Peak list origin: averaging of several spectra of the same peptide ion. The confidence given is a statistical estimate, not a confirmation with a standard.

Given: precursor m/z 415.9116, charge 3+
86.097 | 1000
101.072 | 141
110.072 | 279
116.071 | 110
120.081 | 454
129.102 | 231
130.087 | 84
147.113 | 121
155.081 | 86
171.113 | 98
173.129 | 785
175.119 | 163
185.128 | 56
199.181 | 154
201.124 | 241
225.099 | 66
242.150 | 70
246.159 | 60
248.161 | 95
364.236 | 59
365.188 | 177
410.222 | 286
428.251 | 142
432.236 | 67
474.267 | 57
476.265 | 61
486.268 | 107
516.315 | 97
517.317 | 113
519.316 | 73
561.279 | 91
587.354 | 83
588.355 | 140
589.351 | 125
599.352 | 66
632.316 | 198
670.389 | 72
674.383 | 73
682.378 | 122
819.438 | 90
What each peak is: 147.113 (y1 +K), 248.161 (y2 +T), 519.316 (y5 +TGI), 682.378 (y6 +Y), 819.438 (y7 +H), 410.222 (y7(2+)), 201.124 (b2 +TV), 129.102 (y1-H2O), 130.087 (y1-NH3), 116.071 (y2-NH3(2+)), 173.129 (a2), 171.113 (internal GI), 364.236 (internal LIH), 86.097 (immonium L/I), 110.072 (immonium H)
Likeliest peptide: TVLIHYTGITK, high
Elemental formula: C58H96N14O16
Theoretical neutral mass: 1244.7129 Da

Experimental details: Origin (species): Escherichia coli. Fragmentation | HCD.